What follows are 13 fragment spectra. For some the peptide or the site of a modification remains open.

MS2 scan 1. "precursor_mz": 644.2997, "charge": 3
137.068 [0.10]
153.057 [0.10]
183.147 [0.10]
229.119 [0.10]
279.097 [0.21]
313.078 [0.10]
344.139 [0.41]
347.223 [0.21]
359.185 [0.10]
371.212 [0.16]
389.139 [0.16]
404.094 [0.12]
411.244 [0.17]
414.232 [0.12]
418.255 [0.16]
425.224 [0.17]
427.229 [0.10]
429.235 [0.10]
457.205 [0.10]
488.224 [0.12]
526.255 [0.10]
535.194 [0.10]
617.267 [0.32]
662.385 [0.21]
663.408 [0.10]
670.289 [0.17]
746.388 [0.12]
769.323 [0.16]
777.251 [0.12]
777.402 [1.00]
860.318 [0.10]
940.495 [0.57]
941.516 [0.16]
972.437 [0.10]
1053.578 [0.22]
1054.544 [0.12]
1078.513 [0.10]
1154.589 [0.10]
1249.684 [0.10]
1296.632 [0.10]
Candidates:
1. VEDLC[+57.0215]C[+57.0215]TLYDMLASIK [probable, 90%]
Intensity explained: 32%
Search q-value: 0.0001
Fragment matches:
229.12,b2
344.14,b3
347.22,y3
617.27,b5
662.39,y6
860.32,b7-H2O
940.50,y8
1053.58,y9
1296.63,y11-H2O

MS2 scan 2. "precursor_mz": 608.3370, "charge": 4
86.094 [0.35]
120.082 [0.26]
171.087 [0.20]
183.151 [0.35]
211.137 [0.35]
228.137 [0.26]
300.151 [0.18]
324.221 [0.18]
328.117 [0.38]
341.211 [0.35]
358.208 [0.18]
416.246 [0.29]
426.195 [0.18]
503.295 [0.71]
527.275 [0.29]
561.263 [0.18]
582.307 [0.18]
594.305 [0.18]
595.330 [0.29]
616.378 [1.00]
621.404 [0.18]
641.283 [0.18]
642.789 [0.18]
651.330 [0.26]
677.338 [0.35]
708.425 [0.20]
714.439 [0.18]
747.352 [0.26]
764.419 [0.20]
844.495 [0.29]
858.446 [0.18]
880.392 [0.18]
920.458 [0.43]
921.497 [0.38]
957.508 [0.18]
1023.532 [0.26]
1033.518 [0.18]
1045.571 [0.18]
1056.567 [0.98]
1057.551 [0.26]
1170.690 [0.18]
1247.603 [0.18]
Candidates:
1. NLLGELNPSIPLLPDDILSQIR [probable, 90%]
Intensity explained: 36%
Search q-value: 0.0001
Fragment matches:
86.09,imm(L/I)
228.14,b2
328.12,internal-PDD
503.30,y4
527.28,b5
616.38,y5
844.50,y7
1045.57,y19++
1056.57,y9

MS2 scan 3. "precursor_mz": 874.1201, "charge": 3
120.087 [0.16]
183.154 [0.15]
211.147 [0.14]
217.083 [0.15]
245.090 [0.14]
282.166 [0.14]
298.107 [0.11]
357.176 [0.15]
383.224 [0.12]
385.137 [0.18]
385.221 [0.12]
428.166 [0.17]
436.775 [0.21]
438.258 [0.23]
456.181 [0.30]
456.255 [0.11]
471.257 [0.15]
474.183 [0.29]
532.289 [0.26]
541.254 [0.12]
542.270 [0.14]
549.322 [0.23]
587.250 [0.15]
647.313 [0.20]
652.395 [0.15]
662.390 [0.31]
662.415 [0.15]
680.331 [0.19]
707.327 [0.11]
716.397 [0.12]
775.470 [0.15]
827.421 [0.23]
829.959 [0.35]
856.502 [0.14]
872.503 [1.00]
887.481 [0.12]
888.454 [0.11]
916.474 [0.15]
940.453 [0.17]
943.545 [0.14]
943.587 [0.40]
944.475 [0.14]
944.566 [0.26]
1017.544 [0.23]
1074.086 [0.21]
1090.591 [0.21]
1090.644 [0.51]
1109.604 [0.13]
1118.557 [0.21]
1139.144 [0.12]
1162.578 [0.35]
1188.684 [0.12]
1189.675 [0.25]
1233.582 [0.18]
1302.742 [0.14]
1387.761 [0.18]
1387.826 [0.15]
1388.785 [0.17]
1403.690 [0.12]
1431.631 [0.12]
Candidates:
1. DETGAIFIDRDPTVFAPILNFLR [confident, 99%]
Intensity explained: 41%
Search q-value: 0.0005
Fragment matches:
217.08,a2
385.14,b4-H2O
385.22,internal-IDR
436.78,y7++
456.18,b5-H2O
474.18,b5
532.29,y4-NH3
549.32,y4
662.39,y5
707.33,b13-H2O++
775.47,y6
829.96,y14++
887.48,y15++
943.59,y8
1017.54,y17++
1074.09,y18++
1090.64,y9
1109.60,y19++
1118.56,b10
1233.58,b11
1387.83,y12

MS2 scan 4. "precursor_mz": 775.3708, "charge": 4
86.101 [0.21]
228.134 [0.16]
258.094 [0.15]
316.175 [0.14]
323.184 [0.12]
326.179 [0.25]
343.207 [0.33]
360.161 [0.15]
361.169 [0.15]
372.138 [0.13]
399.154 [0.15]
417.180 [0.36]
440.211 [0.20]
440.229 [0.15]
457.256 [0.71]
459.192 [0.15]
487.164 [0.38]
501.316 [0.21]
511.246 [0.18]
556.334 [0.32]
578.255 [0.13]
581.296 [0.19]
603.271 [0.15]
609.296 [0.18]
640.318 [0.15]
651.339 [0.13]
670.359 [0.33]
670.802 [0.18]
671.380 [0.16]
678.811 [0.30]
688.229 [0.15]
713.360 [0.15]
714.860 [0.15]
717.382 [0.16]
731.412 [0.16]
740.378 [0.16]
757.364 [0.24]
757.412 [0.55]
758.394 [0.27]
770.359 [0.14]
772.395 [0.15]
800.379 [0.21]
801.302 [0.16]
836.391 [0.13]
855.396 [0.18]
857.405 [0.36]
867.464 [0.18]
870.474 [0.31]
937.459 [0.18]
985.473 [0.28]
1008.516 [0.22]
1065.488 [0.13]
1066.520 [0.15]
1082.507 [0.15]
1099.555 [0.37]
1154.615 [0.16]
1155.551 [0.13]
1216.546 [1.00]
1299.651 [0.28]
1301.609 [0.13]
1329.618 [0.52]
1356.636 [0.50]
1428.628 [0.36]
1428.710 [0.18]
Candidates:
1. KNIEEWGPFDLVIGGSPC[+57.0215]NDLSNVNPAR [probable, 90%]
Intensity explained: 44%
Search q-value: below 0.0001
Fragment matches:
228.13,internal-IGG
326.18,y3-NH3
343.21,y3
440.23,y4-NH3
457.26,y4
670.36,y6
678.81,y12++
714.86,b12++
740.38,y7-NH3
770.36,y15-H2O++
772.40,a6
800.38,b6
857.41,b7
870.47,y8
937.46,b8-NH3
1082.51,y10-NH3
1099.56,y10
1216.55,b10
1329.62,b11
1356.64,y12
1428.71,b12

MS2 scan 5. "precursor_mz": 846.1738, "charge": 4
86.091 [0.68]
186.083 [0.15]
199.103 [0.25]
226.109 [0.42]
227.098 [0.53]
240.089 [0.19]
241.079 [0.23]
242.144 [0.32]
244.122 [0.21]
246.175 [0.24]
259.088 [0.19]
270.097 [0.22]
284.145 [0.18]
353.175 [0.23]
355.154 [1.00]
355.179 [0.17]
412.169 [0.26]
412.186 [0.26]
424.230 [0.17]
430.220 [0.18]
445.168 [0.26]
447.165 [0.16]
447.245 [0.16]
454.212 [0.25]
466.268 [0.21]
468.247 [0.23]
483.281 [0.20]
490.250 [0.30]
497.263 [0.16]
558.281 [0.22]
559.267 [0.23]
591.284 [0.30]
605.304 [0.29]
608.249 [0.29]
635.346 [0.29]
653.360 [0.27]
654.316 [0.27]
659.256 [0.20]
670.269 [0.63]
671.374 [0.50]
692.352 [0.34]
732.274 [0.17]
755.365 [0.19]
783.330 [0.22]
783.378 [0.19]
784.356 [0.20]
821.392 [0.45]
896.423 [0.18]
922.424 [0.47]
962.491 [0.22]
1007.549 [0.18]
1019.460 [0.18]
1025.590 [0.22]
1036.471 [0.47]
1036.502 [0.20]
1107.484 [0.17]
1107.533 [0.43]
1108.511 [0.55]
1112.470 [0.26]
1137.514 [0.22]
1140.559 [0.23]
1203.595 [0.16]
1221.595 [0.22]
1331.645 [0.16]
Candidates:
1. STLQQLLQLPQGEEEIPEQIANTETTEDVK [probable, 90%]
Intensity explained: 28%
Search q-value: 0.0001
Fragment matches:
468.25,internal-IPEQ
490.25,y4
558.28,b5
653.36,b6-H2O
670.27,internal-PQGEEE
671.37,b6
692.35,y6
821.39,y7
922.42,y8
1019.46,y9-NH3
1025.59,b9
1036.47,y9
1107.53,y10
1203.60,y11-NH3
1331.65,y12-NH3

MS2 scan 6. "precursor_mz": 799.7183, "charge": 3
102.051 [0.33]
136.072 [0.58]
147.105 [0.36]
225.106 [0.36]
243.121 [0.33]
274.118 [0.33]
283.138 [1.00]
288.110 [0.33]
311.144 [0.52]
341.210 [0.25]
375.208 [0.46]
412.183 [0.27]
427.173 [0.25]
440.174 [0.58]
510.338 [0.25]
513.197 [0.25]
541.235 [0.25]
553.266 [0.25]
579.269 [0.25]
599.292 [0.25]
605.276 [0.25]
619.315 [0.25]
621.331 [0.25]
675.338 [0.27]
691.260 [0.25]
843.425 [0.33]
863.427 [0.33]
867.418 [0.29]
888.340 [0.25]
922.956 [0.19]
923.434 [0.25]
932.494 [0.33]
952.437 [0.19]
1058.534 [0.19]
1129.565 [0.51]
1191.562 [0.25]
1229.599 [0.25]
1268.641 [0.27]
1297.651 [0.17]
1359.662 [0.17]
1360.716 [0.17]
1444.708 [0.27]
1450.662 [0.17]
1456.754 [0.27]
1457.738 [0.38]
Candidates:
1. YFEITSEAPFLHYLSMFSSK [probable, 90%]
Intensity explained: 22%
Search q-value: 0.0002
Fragment matches:
311.14,b2
412.18,a3
440.17,b3
553.27,b4
599.29,y5
863.43,y15-H2O++
922.96,y16++
923.43,b8-H2O
1359.66,y11
1456.75,y12

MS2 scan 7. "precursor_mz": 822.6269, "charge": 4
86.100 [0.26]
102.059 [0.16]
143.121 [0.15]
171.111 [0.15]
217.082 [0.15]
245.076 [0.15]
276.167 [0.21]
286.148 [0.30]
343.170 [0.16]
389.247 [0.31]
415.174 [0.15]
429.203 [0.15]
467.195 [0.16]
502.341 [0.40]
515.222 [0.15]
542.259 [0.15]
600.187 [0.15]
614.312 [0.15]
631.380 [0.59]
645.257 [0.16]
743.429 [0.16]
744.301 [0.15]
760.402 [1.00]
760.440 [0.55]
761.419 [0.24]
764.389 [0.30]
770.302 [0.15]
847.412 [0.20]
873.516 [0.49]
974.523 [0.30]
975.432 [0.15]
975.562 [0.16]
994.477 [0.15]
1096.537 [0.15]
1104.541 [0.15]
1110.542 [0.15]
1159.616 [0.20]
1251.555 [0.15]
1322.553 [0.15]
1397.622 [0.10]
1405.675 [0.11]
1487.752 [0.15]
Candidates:
1. VADEDDVDNEEAALLHEEATM[+15.9949]TIEELLTR [probable, 90%]
Intensity explained: 30%
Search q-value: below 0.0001
Fragment matches:
171.11,b2
276.17,y2
389.25,y3
415.17,b4
502.34,y4
631.38,y5
744.30,b7
873.52,y7
1104.54,y9-NH3
1405.68,y12-NH3
1487.75,y13-CH4SO

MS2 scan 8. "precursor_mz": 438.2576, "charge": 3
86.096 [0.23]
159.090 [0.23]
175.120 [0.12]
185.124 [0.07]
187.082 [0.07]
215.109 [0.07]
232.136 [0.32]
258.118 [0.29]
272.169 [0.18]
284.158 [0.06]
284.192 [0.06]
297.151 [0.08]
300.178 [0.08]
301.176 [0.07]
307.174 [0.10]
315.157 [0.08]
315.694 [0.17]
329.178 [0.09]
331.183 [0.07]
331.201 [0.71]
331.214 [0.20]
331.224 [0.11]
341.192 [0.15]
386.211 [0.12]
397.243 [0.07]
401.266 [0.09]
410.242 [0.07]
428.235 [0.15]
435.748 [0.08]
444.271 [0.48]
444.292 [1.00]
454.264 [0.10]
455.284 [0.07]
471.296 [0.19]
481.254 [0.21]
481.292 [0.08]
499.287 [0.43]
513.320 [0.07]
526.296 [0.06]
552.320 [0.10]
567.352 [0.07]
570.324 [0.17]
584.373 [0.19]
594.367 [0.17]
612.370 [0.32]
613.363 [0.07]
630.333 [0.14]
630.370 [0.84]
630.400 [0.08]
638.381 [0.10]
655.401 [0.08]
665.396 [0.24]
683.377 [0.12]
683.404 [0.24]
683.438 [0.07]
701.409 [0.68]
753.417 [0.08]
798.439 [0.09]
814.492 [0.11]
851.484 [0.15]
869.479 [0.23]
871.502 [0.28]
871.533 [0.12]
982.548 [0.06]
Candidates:
1. IASGLGLAWIVGR [confident, 99%]
Intensity explained: 54%
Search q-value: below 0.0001
Fragment matches:
86.10,imm(L/I)
159.09,imm(W)
175.12,y1
232.14,y2
307.17,y5-NH3++
315.69,y5++
329.18,b4
331.21,y3
444.29,y4
499.29,b6
584.37,a7
594.37,b7-H2O
612.37,b7
630.37,y5
665.40,b8-H2O
683.40,b8
701.41,y6
814.49,y7
851.48,b9-H2O
869.48,b9
871.50,y8

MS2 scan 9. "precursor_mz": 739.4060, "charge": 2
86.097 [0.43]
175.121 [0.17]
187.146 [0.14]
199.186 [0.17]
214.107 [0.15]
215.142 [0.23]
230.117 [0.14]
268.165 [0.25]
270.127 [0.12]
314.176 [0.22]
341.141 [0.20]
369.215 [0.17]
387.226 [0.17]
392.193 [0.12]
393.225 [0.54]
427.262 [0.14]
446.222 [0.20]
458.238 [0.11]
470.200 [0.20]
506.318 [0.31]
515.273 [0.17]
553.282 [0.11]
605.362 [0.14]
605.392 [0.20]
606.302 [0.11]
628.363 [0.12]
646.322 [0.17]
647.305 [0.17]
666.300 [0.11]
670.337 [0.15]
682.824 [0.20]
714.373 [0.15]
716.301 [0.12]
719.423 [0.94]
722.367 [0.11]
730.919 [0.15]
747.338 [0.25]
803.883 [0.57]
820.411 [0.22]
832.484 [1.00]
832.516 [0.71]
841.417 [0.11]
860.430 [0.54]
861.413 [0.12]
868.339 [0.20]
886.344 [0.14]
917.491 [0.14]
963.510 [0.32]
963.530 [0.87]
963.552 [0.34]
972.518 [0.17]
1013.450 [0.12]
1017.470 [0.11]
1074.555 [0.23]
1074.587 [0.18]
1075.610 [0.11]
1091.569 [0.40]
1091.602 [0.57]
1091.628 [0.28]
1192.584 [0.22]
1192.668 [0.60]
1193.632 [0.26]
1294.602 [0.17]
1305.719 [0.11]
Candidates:
1. ATLTQMLNVIFAR [confident, 99%]
Intensity explained: 37%
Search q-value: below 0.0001
Fragment matches:
86.10,imm(L/I)
175.12,y1
268.17,b3-H2O
369.22,b4-H2O
387.23,b4
393.23,y3
506.32,y4
515.27,b5
646.32,b6
719.42,y6
832.52,y7
963.55,y8
972.52,b9
1074.59,y9-NH3
1091.60,y9
1192.67,y10
1305.72,y11

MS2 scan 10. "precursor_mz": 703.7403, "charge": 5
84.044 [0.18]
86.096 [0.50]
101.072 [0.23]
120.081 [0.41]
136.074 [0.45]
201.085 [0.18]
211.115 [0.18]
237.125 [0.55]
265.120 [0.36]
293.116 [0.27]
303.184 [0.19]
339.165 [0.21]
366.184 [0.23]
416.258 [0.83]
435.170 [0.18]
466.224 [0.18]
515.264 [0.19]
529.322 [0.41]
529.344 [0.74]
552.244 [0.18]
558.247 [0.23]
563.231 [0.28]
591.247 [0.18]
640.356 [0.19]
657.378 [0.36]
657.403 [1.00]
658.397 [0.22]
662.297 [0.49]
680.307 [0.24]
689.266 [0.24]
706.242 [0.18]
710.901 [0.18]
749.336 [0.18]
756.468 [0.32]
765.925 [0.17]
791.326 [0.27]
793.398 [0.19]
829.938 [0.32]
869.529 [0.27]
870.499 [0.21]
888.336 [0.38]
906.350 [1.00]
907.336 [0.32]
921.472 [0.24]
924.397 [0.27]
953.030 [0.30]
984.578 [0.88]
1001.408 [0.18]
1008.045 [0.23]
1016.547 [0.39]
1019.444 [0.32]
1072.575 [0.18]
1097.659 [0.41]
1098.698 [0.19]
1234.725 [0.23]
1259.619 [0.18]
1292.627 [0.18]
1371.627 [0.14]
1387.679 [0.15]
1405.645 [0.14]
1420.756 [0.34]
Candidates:
1. LSTC[+57.0215]EAEDIATYEQNLQQWHLDLVQLIQR [probable, 90%]
Intensity explained: 51%
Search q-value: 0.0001
Fragment matches:
84.04,imm(E-H2O)
86.10,imm(L/I)
136.07,imm(Y)
201.09,internal-EA
265.12,internal-TY
416.26,y3
529.34,y4
591.25,b5
657.40,y5
710.90,y11++
756.47,y6
765.93,y12-H2O++
791.33,b7
888.34,b8-H2O
906.35,b8
984.58,y8
1001.41,b9-H2O
1008.05,y16-NH3++
1016.55,y16++
1019.44,b9
1072.58,y17-NH3++
1097.66,y9
1234.73,y10
1371.63,b23-NH3++

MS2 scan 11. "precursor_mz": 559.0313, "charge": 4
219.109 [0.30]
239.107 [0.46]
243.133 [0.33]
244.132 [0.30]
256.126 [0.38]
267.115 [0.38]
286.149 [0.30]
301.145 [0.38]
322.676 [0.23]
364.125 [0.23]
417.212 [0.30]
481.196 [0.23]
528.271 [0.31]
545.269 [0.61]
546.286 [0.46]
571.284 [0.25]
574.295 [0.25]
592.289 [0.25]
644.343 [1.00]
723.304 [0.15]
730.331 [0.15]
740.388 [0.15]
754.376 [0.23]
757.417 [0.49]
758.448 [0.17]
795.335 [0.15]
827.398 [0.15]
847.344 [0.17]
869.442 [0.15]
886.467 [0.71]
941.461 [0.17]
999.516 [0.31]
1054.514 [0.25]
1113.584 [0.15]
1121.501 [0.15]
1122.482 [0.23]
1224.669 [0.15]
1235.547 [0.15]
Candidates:
1. YMSVNQAAQQLLEIVQNQR [probable, 90%]
Intensity explained: 43%
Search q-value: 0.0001
Fragment matches:
267.12,a2
286.15,y2-NH3
322.68,y5++
364.13,b3-H2O
417.21,y3
545.27,y4
644.34,y5
723.30,b6
740.39,y6-NH3
757.42,y6
869.44,y7-NH3
886.47,y7
1121.50,b10

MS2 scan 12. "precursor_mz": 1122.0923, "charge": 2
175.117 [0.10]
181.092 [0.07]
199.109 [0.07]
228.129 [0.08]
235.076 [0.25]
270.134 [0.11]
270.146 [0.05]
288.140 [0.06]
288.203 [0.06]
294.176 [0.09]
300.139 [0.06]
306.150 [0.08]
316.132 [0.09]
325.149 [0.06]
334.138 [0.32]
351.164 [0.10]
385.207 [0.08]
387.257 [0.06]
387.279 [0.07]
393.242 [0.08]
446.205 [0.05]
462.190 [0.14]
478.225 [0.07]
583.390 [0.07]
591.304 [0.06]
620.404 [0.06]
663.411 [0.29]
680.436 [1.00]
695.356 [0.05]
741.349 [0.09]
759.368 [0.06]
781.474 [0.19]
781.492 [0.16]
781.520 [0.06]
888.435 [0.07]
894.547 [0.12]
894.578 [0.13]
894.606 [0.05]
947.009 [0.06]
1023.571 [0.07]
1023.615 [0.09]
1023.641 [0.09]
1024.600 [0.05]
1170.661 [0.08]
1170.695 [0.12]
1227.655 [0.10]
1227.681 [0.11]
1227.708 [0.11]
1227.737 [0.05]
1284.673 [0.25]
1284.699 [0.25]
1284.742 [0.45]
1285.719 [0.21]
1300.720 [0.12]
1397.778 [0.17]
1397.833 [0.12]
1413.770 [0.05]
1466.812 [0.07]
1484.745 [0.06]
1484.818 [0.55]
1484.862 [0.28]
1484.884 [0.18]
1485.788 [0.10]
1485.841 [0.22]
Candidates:
1. M[+15.9949]SVQPTVSLGGFEITPPVVLR [confident, 99%]
Intensity explained: 48%
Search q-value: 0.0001
Fragment matches:
175.12,y1
199.11,internal-PT
235.08,b2
270.15,b3-CH4SO
288.20,y2
306.15,a3
316.13,b3-H2O
334.14,b3
385.21,internal-PTVS
583.39,y5
663.41,y6-NH3
680.44,y6
741.35,b7-H2O
759.37,b7
781.49,y7
894.58,y8
947.01,y18-NH3++
1023.62,y9
1170.70,y10
1227.71,y11
1284.74,y12
1397.83,y13
1466.81,y14-H2O
1484.86,y14

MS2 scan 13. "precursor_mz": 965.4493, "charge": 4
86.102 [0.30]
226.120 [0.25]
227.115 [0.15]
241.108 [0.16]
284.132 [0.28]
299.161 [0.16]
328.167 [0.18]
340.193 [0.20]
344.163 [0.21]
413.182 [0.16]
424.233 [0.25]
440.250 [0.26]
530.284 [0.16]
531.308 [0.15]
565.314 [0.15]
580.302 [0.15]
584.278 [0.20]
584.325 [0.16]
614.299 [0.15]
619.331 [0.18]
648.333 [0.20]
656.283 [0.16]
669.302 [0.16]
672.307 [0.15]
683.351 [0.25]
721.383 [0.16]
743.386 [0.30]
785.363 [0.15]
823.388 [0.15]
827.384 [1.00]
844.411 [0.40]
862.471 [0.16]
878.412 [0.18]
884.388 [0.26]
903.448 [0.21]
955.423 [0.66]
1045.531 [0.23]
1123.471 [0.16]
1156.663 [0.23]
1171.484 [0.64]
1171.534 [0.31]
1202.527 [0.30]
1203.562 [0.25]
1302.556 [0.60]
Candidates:
1. HGIGLSTSSDSEMITQLLAYTPPQEQDDTPDWVAR [possible, 60%]
2. something else [possible, 40%]
Fragment matches:
531.31,y4
565.31,b6
743.39,y6
827.38,y14++
1171.53,b12
1202.53,y10
1302.56,b13

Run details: The sample was obtained from Homo sapiens. Tryptic digest of 4 µg cell lysate injected directly onto a 2 m, 100 µm i.d. monolithic silica C18 capillary column; 8 h gradient at 500 nL/min; TripleTOF 5600. Protease: trypsin. Instrument of acquisition: TripleTOF 5600.